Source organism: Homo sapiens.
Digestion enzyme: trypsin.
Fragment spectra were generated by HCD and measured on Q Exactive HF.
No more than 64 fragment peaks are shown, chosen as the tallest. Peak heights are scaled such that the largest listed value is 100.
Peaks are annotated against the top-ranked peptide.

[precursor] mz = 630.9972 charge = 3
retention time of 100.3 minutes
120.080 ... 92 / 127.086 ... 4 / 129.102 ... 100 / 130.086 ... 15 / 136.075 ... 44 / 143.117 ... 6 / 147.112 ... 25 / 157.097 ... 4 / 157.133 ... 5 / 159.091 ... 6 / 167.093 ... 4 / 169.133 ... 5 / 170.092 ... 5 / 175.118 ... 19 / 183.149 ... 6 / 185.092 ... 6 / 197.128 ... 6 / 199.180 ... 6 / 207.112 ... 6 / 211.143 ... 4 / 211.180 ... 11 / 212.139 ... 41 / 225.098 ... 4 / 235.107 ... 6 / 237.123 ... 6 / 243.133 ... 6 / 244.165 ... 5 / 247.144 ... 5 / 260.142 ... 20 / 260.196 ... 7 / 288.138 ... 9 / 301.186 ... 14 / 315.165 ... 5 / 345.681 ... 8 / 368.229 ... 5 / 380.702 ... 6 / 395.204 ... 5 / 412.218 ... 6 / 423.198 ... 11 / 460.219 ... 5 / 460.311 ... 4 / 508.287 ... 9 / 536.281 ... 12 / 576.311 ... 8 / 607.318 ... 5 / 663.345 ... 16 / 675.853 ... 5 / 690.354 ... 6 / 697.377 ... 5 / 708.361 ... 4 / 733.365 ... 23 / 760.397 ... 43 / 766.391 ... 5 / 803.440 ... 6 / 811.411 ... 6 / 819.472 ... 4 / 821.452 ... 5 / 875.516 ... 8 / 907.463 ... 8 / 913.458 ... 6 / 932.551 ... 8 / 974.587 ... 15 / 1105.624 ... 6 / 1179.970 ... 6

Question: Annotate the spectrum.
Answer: y1 +K 147.11 | y2 +P 244.17 | y3 +G 301.19 | y5 +FQ 576.31 | y6 +S 663.35 | y7 +P 760.40 | y7(2+) 380.70 | y8 +F 907.46 | b2 +IP 211.14 | b5 +TSH 536.28 | b8 +LAT 821.45 | y1-H2O 129.10 | y1-NH3 130.09 | y4-NH3 412.22 | b8-H2O 803.44 | a2 183.15 | a5 508.29 | int(PS-CO) 157.10 | int(PS) 185.09 | int(SF-CO) 207.11 | int(SH) 225.10 | int(SF) 235.11 | int(PTSH) 423.20 | int(PSFQ) 460.22 | int(PTSHLA) 607.32 | imm(F) 120.08 | imm(Y) 136.08

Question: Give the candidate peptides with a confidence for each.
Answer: IPTSHLATYFPSFQGPK
Estimated confidence: near certain, 99%

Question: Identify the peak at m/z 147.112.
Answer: mz=147.112; ion=y1; description=the last residue (K), charge 1+

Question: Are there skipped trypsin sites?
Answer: Missed cleavages: none.

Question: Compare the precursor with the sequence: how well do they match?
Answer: Theoretical m/z 630.9965; mass error +1.2 ppm.